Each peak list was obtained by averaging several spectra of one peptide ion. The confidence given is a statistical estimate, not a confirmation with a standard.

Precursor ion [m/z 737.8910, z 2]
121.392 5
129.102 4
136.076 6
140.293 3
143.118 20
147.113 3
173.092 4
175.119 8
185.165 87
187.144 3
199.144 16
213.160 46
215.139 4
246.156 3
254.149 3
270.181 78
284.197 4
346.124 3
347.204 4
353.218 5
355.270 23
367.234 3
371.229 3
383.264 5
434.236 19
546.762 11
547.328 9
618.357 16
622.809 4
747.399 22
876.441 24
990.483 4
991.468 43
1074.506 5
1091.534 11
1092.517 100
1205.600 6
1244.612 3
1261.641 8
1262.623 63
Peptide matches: {"VIGITN[Deamidated]EEAISTAR": "99%"}
Formula: C62H107N17O24
Calculated monoisotopic mass: 1473.7675 Da
Matched intensity: 85%
Taxon: Escherichia coli
Order not fixed by the main ion series: V1-I2, A9-I10
Labelled peaks: 173.092 = TA internal, 175.119 = y1+, 185.165 = a2+, 187.144 = IT-CO internal, 213.160 = b2+, 215.139 = IT internal, 246.156 = y2+, 270.181 = b3+, 284.197 = IGI internal, 346.124 = TN[Deamidated]E internal, 347.204 = y3+, 355.270 = a4+, 383.264 = b4+, 434.236 = y4+, 546.762 = y10++, 618.357 = y6+, 622.809 = y12-H2O++, 747.399 = y7+, 876.441 = y8+, 991.468 = y9+, 1074.506 = y10-H2O+, 1092.517 = y10+, 1205.600 = y11+, 1244.612 = y12-H2O+, 1262.623 = y12+

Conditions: Species of origin: Escherichia coli. Fragmented using HCD.